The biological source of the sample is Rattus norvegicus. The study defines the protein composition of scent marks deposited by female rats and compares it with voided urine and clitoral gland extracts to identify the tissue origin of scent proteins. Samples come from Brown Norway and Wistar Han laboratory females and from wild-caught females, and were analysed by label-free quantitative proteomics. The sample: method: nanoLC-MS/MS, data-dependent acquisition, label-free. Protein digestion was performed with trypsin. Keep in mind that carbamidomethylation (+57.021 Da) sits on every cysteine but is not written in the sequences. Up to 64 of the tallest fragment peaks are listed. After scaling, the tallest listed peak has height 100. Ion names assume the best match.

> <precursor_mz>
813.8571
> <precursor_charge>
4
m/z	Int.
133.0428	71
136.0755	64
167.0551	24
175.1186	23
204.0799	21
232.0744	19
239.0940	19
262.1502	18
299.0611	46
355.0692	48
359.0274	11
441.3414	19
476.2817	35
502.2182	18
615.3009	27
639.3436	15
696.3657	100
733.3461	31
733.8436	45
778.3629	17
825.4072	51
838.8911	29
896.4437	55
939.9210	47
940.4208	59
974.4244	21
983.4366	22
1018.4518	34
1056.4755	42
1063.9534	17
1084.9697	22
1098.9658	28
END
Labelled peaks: 175.1186 [y1+ +R] | 262.1502 [y2+ +S] | 476.2817 [y4+ +TL] | 639.3436 [y5+ +Y] | 696.3657 [y6+ +G] | 825.4072 [y7+ +E] | 896.4437 [y8+ +A] | 1056.4755 [y9+ +C] | 502.2182 [b4+] | 615.3009 [b5+ +L] | 778.3629 [b6+ +Y] | 733.3461 [b12++] | 838.8911 [b14++ +PN] | 939.9210 [b16++ +SD] | 983.4366 [b17++ +S] | 1098.9658 [b19++ +CA] | 974.4244 [b17-H2O++] | 204.0799 [internal CA-CO] | 232.0744 [internal CA] | 133.0428 [immonium C(cam)] | 136.0755 [immonium Y] | 733.8436 [b12++ isotope] | 940.4208 [b16++ isotope]
Likeliest peptide: RGQCLYSLSERDPNSDSCACAEGYTLSR, probability 99%
PTMs: only the fixed ones; Molecular formula: C130H206N42O50S3; Theoretical neutral mass: 3251.4030 Da; Cleavages seen: 15 of 27; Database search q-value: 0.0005; Protein: Pro-epidermal growth factor (Egf, A0A1W2Q6M4); Position in protein: 323-350; Species: Rattus norvegicus; Neutral mass: 3251.399 Da; Order not fixed by the main ion series: R1-C4, S7-D12, P13-N14, S15-D16, C18-A19, T25-L26